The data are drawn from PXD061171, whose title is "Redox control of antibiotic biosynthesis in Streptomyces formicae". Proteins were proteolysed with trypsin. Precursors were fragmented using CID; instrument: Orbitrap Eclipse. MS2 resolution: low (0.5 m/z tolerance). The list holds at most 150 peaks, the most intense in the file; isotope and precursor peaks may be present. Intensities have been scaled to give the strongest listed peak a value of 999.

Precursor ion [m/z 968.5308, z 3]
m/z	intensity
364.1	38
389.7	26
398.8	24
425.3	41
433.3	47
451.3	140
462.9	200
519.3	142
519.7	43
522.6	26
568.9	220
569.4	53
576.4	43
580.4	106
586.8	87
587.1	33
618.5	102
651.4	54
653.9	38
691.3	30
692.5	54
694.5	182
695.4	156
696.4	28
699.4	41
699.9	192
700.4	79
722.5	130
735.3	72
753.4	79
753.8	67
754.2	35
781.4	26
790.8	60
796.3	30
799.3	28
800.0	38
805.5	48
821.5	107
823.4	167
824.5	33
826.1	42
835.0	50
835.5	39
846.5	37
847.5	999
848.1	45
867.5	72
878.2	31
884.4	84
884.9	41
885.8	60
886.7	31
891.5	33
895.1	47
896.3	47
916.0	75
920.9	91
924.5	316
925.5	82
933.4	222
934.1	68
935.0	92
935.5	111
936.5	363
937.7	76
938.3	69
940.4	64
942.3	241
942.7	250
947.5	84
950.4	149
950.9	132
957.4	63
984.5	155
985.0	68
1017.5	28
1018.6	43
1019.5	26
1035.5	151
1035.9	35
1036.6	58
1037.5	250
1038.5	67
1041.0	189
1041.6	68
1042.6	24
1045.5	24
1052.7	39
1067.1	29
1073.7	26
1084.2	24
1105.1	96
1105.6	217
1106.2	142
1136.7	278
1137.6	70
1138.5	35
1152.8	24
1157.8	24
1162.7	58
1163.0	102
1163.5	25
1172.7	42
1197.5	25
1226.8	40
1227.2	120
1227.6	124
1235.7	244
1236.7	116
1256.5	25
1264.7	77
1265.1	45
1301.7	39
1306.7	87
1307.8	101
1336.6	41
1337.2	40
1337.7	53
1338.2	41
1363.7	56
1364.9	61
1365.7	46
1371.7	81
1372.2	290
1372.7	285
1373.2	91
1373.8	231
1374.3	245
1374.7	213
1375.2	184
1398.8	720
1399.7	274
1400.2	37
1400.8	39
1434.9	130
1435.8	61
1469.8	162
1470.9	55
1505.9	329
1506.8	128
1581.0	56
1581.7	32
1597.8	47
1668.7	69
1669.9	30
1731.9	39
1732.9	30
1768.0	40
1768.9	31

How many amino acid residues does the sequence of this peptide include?
The peptide has 22 residues.

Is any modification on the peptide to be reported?
Affirmative: a TMTpro tag on the N-terminus and a TMTpro tag on K22.

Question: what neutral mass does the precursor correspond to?
It is 2902.571 Da, since (m/z − 1.00728) × 3 gives that value.

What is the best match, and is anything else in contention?
[+304.2071]-AGFDTAGLVVAQAPEHVIENEK[+304.2071]
Probability: 0.99

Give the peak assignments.
451.3 y1, 694.5 y3, 823.4 y4, 936.5 y5, 1035.5 y6, 1172.7 y7, 586.8 y7++, 1301.7 y8, 1398.8 y9, 699.9 y9++, 1469.8 y10, 1597.8 y11, 835.0 y12++, 1768.0 y13, 884.4 y13++, 934.1 y14++, 1105.1 y18++, 1264.7 y21++, 867.5 b6, 924.5 b7, 462.9 b7++, 1037.5 b8, 519.3 b8++, 1136.7 b9, 568.9 b9++, 1235.7 b10, 1306.7 b11, 653.9 b11++, 1434.9 b12, 1505.9 b13, 753.4 b13++, 1731.9 b15, 935.5 b16++, 984.5 b17++, 1041.0 b18++, 1018.6 y6-NH3, 580.4 y2 or b3, 1163.0 y19++ or b20++, 1227.2 b21++ or y20-H2O++, 824.5 y4 isotope, 925.5 b7 isotope, 1038.5 b8 isotope, 1137.6 b9 isotope, 1236.7 b10 isotope, 1399.7 y9 isotope, 1435.8 b12 isotope, 1470.9 y10 isotope, 1506.8 b13 isotope, 1732.9 b15 isotope, 1768.9 y13 isotope

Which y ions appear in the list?
y1, y3, y4, y5, y6, y7, y8, y9, y10, y11, y12, y13, y14, y18 and y21.